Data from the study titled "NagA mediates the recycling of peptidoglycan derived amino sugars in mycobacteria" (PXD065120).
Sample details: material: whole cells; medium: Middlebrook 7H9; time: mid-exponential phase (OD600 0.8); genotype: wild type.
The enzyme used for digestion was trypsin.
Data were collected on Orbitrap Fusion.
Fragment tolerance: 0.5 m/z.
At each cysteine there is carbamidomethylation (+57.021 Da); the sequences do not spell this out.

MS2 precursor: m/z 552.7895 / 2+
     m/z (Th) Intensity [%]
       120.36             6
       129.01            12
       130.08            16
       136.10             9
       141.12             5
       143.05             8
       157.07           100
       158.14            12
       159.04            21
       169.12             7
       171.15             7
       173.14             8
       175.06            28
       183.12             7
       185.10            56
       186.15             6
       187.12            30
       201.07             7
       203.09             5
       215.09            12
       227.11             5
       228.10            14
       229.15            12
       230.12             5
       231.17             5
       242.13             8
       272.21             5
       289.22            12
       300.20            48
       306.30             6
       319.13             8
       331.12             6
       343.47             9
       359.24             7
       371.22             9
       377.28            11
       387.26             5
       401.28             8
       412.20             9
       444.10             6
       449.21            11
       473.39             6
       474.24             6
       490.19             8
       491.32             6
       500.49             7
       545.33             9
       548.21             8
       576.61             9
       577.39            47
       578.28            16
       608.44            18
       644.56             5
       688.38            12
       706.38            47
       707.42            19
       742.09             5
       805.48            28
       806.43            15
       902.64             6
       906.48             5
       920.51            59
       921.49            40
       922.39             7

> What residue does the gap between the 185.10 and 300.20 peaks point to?
Subtraction gives 115.10, which matches the residue mass of aspartate (D) (115.03).

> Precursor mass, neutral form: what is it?
Evaluating 2 × (m/z − 1.00728) gives 1103.564 Da.

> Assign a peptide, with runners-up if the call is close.
ALDVESLAMR [very strong]

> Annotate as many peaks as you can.
| m/z | ion |
|---|---|
| 157.07 | a_2 or y_1-18 |
| 175.06 | y_1 |
| 185.10 | b_2 |
| 272.21 | a_3 |
| 289.22 | y_2-17 or y_5^2+ |
| 300.20 | b_3 |
| 306.30 | y_2 |
| 359.24 | y_3-18 |
| 371.22 | a_4 |
| 377.28 | y_3 |
| 473.39 | y_4-17 |
| 490.19 | y_4 |
| 577.39 | y_5 |
| 578.28 | y_5 iso1 |
| 688.38 | y_6-18 |
| 706.38 | y_6 |
| 707.42 | y_6 iso1 |
| 805.48 | y_7 |
| 806.43 | y_7 iso1 |
| 920.51 | y_8 |
| 921.49 | y_8 iso1 |

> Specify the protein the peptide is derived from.
Dihydrofolate synthase/folylpolyglutamate synthase (MSMEI_4512, I7GCL2), residues 450 to 459.

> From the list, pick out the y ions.
y1, y2, y3, y4, y5, y6, y7 and y8.

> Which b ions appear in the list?
b2 and b3.

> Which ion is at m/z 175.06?
The ion observed at m/z 175.06 is y_1. It represents the last residue (R), charge 1+.